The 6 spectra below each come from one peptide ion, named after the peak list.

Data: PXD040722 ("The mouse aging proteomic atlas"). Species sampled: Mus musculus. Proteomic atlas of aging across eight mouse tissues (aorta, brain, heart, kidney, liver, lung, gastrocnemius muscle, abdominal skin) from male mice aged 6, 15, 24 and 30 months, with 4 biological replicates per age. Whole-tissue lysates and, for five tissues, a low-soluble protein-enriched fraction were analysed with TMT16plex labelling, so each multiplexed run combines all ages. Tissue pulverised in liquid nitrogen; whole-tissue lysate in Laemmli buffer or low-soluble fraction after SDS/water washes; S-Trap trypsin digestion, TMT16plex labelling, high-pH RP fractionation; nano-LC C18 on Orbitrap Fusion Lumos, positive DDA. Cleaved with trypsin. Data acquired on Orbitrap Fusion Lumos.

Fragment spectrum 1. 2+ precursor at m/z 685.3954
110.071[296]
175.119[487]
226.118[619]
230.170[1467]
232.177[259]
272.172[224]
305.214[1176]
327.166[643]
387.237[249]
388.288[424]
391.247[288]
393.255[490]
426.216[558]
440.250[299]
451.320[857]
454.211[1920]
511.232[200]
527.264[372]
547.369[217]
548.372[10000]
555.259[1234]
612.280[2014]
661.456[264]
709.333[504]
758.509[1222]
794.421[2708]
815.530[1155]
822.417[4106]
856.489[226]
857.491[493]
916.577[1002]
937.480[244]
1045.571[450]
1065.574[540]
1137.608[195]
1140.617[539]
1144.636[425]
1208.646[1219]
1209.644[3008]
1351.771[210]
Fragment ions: 548.372 (y_2), 822.417 (b_5), 794.421 (a_5), 612.280 (b_3), 454.211 (b_1), 555.259 (b_2), 758.509 (y_4), 305.214 (tag ion), 815.530 (y_5), 916.577 (y_6), 451.320 (y_1), 426.216 (a_1), 709.333 (b_4), 527.264 (a_2), 661.456 (y_3)
Candidate sequences:
1) [+304.2071]-C[+45.9877]TGPLPK[+304.2071], probability 0.90
Taxon: Mus musculus

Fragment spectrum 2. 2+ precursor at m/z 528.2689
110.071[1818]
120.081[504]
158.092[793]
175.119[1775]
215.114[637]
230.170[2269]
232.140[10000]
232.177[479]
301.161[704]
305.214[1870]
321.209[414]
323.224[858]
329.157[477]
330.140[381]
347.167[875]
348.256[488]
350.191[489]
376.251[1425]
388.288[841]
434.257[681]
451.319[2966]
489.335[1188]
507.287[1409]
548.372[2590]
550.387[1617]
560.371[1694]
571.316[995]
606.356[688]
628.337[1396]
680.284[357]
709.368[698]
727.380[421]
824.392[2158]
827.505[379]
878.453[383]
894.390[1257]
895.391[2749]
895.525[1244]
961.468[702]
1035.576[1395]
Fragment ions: 232.140 (y_2), 824.392 (b_5), 305.214 (tag ion), 175.119 (y_1), 560.371 (b_3), 376.251 (b_1), 489.335 (b_2), 347.167 (y_3), 158.092 (y_1-NH3), 709.368 (b_4), 215.114 (y_2-NH3), 348.256 (a_1), 329.157 (y_3-H2O), 330.140 (y_3-NH3), 680.284 (y_6)
Candidate sequences:
1) [+304.2071]-ALAC[+45.9877]DGR, probability 0.90
Taxon: Mus musculus

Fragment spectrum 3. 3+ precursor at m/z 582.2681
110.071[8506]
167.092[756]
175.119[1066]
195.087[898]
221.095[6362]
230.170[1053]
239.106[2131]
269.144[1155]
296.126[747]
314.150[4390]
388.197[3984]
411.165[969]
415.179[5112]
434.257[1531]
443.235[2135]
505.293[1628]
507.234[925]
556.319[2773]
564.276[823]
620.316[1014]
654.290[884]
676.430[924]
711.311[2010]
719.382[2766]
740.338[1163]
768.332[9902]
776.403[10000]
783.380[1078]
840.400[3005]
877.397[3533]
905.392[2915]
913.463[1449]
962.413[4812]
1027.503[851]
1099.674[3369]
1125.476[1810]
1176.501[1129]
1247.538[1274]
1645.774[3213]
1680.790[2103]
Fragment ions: 776.403 (y_7-CH4SO), 768.332 (b_5), 110.071 (H immonium), 962.413 (b_7), 877.397 (a_6), 840.400 (y_7), 905.392 (b_6), 556.319 (y_5-CH4SO), 719.382 (y_6-CH4SO), 443.235 (y_4-CH4SO), 711.311 (b_4), 1125.476 (b_8), 505.293 (b_2), 434.257 (b_1), 913.463 (y_8-CH4SO), 1247.538 (y_12-CH4SO), 740.338 (a_5), 1176.501 (y_11-CH4SO), 783.380 (y_6), 175.119 (y_1), 620.316 (y_5), 507.234 (y_4), 654.290 (b_3), 1027.503 (y_10-CH4SO)
Candidate sequences:
1) [+304.2071]-EAC[+45.9877]GGHGYLAM[+15.9949]NR, probability 0.90
Taxon: Mus musculus

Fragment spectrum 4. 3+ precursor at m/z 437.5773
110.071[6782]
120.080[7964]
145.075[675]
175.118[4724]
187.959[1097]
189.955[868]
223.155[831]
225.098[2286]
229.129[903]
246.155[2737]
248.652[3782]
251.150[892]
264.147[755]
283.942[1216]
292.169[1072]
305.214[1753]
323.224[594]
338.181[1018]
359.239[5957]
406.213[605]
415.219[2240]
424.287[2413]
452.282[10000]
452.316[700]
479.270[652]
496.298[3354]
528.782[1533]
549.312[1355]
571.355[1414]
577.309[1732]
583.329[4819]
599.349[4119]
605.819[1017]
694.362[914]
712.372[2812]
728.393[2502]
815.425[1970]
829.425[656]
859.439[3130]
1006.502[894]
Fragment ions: 452.282 (b_1), 120.080 (F immonium), 110.071 (H immonium), 359.239 (y_3), 583.329 (y_5), 175.118 (y_1), 599.349 (b_2), 248.652 (y_4(2+)), 496.298 (y_4), 859.439 (y_7), 712.372 (y_6), 246.155 (y_2), 728.393 (b_3), 424.287 (a_1), 225.098 (internal SH), 815.425 (b_4), 305.214 (tag ion), 571.355 (a_2), 292.169 (y_5(2+)), 338.181 (internal SHI), 694.362 (y_6-H2O), 229.129 (y_2-NH3), 251.150 (internal HI), 223.155 (internal HI-CO), 479.270 (y_4-NH3)
Candidate sequences:
1) [+304.2071]-FFESHIAR, probability 0.99
Error: -0.2 ppm
Taxon: Mus musculus
Order taken from the database: none

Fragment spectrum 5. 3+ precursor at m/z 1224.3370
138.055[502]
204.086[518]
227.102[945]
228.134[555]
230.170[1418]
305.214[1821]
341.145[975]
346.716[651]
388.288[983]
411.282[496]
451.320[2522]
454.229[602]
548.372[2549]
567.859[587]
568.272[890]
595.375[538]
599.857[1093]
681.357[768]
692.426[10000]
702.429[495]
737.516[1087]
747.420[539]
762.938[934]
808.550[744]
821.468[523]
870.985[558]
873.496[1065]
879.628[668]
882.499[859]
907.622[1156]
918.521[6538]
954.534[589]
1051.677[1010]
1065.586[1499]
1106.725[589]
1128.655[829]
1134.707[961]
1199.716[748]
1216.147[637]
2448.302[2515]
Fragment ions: 692.426 (y_4), 918.521 (y_6), 451.320 (y_1), 305.214 (tag ion), 1065.586 (y_7), 907.622 (b_3), 599.857 (b_6(2+)), 737.516 (b_1), 1051.677 (b_5), 341.145 (internal PEN), 1134.707 (b_6-CH4SO), 227.102 (internal PE), 762.938 (b_10(2+)), 568.272 (internal PENLN), 681.357 (internal PENLNL), 808.550 (b_2), 879.628 (a_3), 346.716 (y_4(2+)), 454.229 (internal PENL), 954.534 (b_15-H2O(2+)), 228.134 (internal NL), 595.375 (y_3), 821.468 (y_5)
Candidate sequences:
1) [+304.2071]-K[+304.2071]AVGSM[+15.9949]PTAGSAGSVPENLNLFPEPGSK[+304.2071], probability 0.90
Error: +0.9 ppm
Taxon: Mus musculus
Order taken from the database: G4-S5, P7-G10, S11-L21, G26-S27

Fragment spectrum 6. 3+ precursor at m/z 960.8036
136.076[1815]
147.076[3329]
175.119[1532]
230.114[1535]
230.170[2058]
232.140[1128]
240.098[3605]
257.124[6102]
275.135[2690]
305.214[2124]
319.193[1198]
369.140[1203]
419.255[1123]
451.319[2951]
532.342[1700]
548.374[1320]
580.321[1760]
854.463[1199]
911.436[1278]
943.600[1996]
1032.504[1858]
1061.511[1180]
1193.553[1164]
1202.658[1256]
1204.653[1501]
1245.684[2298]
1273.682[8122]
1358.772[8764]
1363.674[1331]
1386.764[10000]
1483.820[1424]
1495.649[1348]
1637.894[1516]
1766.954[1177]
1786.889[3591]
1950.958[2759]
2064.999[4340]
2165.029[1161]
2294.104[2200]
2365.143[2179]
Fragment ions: 1386.764 (b_9), 1358.772 (a_9), 1273.682 (b_8), 257.124 (y_2-H2O), 1786.889 (b_13), 147.076 (y_1), 275.135 (y_2), 1245.684 (a_8), 305.214 (tag ion), 1032.504 (b_15(2+)), 136.076 (Y immonium), 580.321 (b_7(2+)), 532.342 (b_2), 1637.894 (b_12), 1483.820 (b_10), 2165.029 (b_16), 419.255 (b_1)
Candidate sequences:
1) [+304.2071]-NLENIRDNLPPGC[+45.9877]YNTQALEQQ, probability 0.90
Taxon: Mus musculus